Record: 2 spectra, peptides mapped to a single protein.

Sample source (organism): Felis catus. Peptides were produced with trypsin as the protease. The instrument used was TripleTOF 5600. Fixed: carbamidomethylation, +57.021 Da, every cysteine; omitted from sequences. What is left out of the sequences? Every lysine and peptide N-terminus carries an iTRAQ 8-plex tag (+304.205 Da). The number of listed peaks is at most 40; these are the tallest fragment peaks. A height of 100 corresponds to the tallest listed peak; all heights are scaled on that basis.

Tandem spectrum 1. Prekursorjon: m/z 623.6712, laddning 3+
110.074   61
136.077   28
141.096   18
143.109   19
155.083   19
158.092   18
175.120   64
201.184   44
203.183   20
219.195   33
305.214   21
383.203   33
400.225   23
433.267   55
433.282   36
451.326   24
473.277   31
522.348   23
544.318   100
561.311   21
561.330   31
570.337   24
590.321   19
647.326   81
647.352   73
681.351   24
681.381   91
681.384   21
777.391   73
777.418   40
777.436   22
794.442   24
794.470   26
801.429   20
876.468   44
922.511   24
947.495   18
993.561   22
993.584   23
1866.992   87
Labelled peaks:
| m/z | ion |
|---|---|
| 175.120 | y1 |
| 473.277 | y4 |
| 544.318 | y5 |
| 681.381 | y6 |
| 794.470 | y7 |
| 922.511 | y8 |
| 993.561 | y9 |
| 433.267 | b1 |
| 561.330 | b2 |
| 777.418 | b4 |
| 876.468 | b5 |
| 947.495 | b6 |
| 158.092 | y1-NH3 |
| 777.436 | y7-NH3 |
| 110.074 | immonium H |
| 305.214 | whole tag |
Best candidate: QQSEVAQLHANLAR
How sure: 90%

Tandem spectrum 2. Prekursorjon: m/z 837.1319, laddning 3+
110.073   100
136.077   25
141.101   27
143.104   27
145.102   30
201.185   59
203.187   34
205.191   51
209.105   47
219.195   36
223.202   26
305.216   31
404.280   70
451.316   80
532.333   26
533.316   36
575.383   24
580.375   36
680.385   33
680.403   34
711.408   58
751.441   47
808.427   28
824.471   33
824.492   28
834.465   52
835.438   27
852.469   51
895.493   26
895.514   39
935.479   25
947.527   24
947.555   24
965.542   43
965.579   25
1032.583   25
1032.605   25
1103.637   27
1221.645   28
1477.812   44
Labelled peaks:
| m/z | ion |
|---|---|
| 451.316 | y1 |
| 711.408 | y3 |
| 824.492 | y4 |
| 895.514 | y5 |
| 1032.583 | y6 |
| 1103.637 | y7 |
| 404.280 | b1 |
| 533.316 | b2 |
| 680.385 | b3 |
| 751.441 | b4 |
| 852.469 | b5 |
| 965.579 | b6 |
| 1477.812 | b11 |
| 965.542 | b15 2+ |
| 834.465 | b5-H2O |
| 947.555 | b6-H2O |
| 110.073 | immonium H |
Best candidate: VEFATLQEALAHALMEK
How sure: 99%

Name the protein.
Nuclear mitotic apparatus protein 1 N-terminal hook domain-containing protein (NUMA1, A0ABI8A9V2).